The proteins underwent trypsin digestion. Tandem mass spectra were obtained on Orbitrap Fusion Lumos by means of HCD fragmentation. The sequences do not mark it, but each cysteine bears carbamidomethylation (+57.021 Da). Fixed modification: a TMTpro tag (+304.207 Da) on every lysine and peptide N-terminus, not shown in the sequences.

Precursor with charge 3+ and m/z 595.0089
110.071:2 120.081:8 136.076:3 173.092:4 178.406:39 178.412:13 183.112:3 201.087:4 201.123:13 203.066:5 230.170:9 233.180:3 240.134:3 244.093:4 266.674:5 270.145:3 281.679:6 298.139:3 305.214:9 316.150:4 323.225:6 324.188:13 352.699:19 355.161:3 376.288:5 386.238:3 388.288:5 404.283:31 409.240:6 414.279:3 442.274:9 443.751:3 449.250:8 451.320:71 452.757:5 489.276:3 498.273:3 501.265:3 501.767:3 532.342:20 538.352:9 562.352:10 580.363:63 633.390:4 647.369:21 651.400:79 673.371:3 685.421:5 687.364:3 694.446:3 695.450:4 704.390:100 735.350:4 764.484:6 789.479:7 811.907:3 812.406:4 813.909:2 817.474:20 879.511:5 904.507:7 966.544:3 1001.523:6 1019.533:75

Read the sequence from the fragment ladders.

Converting the precursor at m/z 595.0089 (3+) to neutral mass gives 1782.005 Da.

Here is the y series, read from the C-terminus and starting from water plus a proton (19.018):
y1 451.320: +432.302 = K(+304.21)
y2 580.363: +129.043 = E
y3 651.400: +71.037 = A
y4 764.484: +113.084 = L/I
y5 879.511: +115.027 = D
y6 966.544: +87.033 = S
Gap from the last y ion to MH+: 816.47 = a gap, not read here

b series (read from the N-terminus; start 1.007, a proton):
b1 404.283: +403.276 = V with the terminal +304.21
b2 532.342: +128.059 = Q
b3 647.369: +115.027 = D
b4 704.390: +57.021 = G
b5 817.474: +113.084 = L/I
b6 904.507: +87.033 = S
b7 1019.533: +115.026 = D

The matched sequence, VQDGLSDIAEK, has a theoretical mass of 1782.002 Da. The steps do not tell L from I, so the letters chosen there are not shown by the ladders.

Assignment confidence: almost certain
Assignments: internal-AE-CO 173.092, internal-LS-H2O 183.112, internal-AE 201.087, internal-LS 201.123, internal-SD 203.066, internal-QD 244.093, y2-H2O²⁺ 281.679, internal-LSD-H2O 298.139, cleaved tag 305.214, internal-LSD 316.150, a1 376.288, b1 404.283, y1 451.320, b2 532.342, y2-H2O 562.352, y2 580.363, y3-H2O 633.390, b3 647.369, y3 651.400, b4-NH3 687.364, b4 704.390, y4 764.484, a5 789.479, b5 817.474, y5 879.511, b6 904.507, y6 966.544, b7-H2O 1001.523, b7 1019.533